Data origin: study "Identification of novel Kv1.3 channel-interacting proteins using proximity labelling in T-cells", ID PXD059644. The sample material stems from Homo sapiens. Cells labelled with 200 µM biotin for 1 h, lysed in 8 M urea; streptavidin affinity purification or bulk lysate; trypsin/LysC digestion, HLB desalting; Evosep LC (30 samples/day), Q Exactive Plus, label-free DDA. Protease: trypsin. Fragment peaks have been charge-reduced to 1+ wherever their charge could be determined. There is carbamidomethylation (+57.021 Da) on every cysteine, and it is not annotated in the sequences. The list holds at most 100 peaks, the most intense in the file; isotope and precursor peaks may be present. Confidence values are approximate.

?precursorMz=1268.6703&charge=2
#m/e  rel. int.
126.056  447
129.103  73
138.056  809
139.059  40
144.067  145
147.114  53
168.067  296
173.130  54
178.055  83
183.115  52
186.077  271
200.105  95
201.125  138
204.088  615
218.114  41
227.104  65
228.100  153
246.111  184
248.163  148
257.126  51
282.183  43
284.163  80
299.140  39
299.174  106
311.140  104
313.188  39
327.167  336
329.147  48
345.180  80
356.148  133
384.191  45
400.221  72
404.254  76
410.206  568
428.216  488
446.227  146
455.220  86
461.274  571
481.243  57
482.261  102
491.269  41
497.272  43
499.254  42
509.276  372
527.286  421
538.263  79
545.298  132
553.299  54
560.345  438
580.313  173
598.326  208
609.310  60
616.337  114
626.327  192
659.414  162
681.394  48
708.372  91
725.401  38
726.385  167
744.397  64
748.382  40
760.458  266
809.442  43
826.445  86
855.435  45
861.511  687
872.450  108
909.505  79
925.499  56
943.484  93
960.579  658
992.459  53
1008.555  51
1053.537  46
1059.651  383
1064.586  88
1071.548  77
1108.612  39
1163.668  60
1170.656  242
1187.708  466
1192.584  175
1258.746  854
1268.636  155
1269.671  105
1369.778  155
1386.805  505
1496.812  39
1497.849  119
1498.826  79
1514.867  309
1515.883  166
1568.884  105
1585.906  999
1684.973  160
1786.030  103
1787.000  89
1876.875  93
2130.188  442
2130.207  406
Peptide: SGTVTVAQQAQVVTTVVGGVTK with O-linked sugar of composition HexNAc2 (+406.159 Da); the site is not settled
Confidence: good
Neutral mass: 2535.326 Da
Peak labels: 129.103 = y(1)-H2O; 138.056 = HexNAc fragment; 139.059 = HexNAc fragment isotope; 144.067 = HexNAc fragment; 147.114 = y(1); 168.067 = HexNAc-2H2O; 173.130 = int(TV-CO); 183.115 = int(TV-H2O); 186.077 = HexNAc-H2O; 200.105 = int(AQ); 201.125 = int(TV); 204.088 = HexNAc; 218.114 = a(3); 228.100 = b(3)-H2O; 246.111 = b(3); 248.163 = y(2); 257.126 = int(QQ); 299.174 = int(VAQ); 313.188 = int(VVGG); 327.167 = b(4)-H2O; 345.180 = b(4); 400.221 = int(TVAQ); 404.254 = y(4); 428.216 = b(5)-H2O; 446.227 = b(5); 461.274 = y(5); 527.286 = b(6)-H2O; 545.298 = b(6); 560.345 = y(6); 598.326 = b(7)-H2O; 616.337 = b(7); 659.414 = y(7); 726.385 = b(8)-H2O; 744.397 = b(8); 760.458 = y(8); 855.435 = b(9)-NH3; 861.511 = y(9); 872.450 = b(9); 943.484 = b(10); 960.579 = y(10); 1053.537 = b(11)-H2O; 1059.651 = y(11); 1071.548 = b(11); 1187.708 = y(12); 1258.746 = y(13); 1369.778 = y(14)-NH3; 1386.805 = y(14); 1497.849 = y(15)-NH3; 1514.867 = y(15); 1515.883 = y(15) isotope; 1568.884 = y(16)-NH3; 1585.906 = y(16); 1684.973 = y(17); 1786.030 = y(18); 2130.188 = Y0